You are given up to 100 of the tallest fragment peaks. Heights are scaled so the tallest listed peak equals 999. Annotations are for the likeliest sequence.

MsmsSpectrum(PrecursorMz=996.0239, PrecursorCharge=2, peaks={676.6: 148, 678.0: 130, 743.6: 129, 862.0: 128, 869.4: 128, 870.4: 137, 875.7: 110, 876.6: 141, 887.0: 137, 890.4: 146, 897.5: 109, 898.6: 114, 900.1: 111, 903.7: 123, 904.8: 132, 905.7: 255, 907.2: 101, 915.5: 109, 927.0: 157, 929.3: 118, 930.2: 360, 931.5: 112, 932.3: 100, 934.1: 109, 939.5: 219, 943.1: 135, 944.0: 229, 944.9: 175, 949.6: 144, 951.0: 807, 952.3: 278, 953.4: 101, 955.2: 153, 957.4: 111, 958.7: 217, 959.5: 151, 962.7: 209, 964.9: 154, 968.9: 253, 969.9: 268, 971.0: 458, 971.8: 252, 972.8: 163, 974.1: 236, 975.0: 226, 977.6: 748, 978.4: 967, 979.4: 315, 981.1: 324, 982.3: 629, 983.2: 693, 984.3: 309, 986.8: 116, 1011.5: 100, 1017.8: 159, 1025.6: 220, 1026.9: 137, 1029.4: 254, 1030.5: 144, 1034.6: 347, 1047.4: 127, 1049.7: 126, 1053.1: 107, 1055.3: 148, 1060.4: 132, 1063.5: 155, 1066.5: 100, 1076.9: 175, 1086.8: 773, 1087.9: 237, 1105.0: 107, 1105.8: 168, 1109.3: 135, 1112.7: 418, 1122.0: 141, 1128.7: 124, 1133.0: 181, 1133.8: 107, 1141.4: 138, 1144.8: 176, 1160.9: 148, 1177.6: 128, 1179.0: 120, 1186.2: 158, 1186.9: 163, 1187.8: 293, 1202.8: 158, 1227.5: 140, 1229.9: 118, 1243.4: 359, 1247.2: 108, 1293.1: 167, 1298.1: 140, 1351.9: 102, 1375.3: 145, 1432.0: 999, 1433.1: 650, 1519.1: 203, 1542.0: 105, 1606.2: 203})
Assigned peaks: 676.6 = y6; 876.6 = y8 +AE; 1086.8 = y10 +PL; 1187.8 = y11 +T; 1432.0 = y13 +PF; 1519.1 = y14 +S; 1606.2 = y15 +S; 905.7 = b9; 1186.9 = b12 +PLA; 1542.0 = b15 +ELL; 1087.9 = y10 13C; 1433.1 = y13 13C
Peptide call: ANSLSSPFTPLAELLSSTR [high]
Formula: C87H143N23O30
Calculated mass: 1990.0371 Da
Explained intensity: 19%
Cleavages seen: 9 of 18
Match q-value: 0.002
Protein match: Uncharacterized protein Mex1L1 (Mex1L1, D8SZY9)
Residues: 411-429
Organism: Selaginella moellendorffii
Neutral mass: 1990.033 Da
Order taken from the database: A1-L4, P7-F8, P10-L11, S16-R19

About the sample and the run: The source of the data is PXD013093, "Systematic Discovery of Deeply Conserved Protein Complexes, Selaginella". The sample derives from Selaginella moellendorffii. Sample conditions: run type: fraction series; material: green tissue; extract: native protein extract, size exclusion chromatography; fraction: SEC fraction 05. Proteolysis: trypsin. Which instrument? Orbitrap Fusion Lumos. Expect fragment mass errors of up to 0.5 m/z.